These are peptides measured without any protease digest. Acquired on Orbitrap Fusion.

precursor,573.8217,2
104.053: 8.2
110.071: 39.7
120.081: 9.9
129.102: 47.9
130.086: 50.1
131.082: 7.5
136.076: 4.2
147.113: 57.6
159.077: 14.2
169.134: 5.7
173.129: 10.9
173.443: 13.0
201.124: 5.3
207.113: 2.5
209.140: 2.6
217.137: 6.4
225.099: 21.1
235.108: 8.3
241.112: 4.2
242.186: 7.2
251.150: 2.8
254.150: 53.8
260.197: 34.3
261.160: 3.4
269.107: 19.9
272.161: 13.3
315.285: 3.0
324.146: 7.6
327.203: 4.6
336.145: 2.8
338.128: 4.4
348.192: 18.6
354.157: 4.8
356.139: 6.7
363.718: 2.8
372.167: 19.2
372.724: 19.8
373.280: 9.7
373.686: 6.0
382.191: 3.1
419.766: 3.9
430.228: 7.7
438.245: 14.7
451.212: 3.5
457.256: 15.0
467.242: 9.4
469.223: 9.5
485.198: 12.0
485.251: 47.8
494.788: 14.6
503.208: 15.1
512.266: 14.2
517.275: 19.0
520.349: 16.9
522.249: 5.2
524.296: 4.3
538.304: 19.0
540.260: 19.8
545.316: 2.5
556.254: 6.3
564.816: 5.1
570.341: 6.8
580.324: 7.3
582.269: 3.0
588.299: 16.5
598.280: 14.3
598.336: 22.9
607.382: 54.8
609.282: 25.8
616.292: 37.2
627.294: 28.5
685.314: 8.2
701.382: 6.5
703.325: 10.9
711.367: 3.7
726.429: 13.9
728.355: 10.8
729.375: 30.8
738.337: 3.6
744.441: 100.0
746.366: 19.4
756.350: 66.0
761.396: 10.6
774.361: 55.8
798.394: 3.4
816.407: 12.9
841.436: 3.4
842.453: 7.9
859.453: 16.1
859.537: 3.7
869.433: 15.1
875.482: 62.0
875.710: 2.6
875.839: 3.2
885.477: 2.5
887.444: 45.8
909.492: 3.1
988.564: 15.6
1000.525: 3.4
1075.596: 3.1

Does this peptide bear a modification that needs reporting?
No, none to report.

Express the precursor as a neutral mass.
1145.629 Da [(m/z − 1.00728) × 2].

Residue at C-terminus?
Lysine, K.

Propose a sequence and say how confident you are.
ASLMHSFILK [0.99]

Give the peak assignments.
  147.113 y1 +K
  260.197 y2 +L
  373.280 y3 +I
  520.349 y4 +F
  607.382 y5 +S
  744.441 y6 +H
  372.724 y6^2
  875.482 y7 +M
  438.245 y7^2
  988.564 y8 +L
  494.788 y8^2
  1075.596 y9 +S
  538.304 y9^2
  159.077 b2 +AS
  272.161 b3 +L
  540.260 b5 +MH
  627.294 b6 +S
  774.361 b7 +F
  887.444 b8 +I
  1000.525 b9 +L
  129.102 y1-H2O
  130.086 y1-NH3
  242.186 y2-H2O
  726.429 y6-H2O
  363.718 y6-H2O^2
  254.150 b3-H2O
  522.249 b5-H2O
  609.282 b6-H2O
  756.350 b7-H2O
  869.433 b8-H2O
  131.082 a2
  512.266 a5
  746.366 a7
  859.453 a8
  564.816 precursor-H2O^2
  173.129 int. SL-CO
  201.124 int. SL
  207.113 int. SF-CO
  225.099 int. HS
  235.108 int. SF
  241.112 int. MH-CO
  261.160 int. FI
  269.107 int. MH
  338.128 int. MHS-H2O
  348.192 int. SFI
  354.157 int. HSF-H2O
  356.139 int. MHS
  372.167 int. HSF
  382.191 int. LMH
  469.223 int. SLMH
  485.251 int. HSFI
  503.208 int. MHSF
  104.053 imm M
  110.071 imm H
  120.081 imm F

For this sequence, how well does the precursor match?
The calculated m/z comes out at 573.8206, for an error of +1.9 ppm.

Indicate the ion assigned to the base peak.
The peak at m/z 744.441 comes from y6, that is, the last 6 residues (HSFILK), charge 1+.

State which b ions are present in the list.
b2, b3, b5, b6, b7, b8 and b9.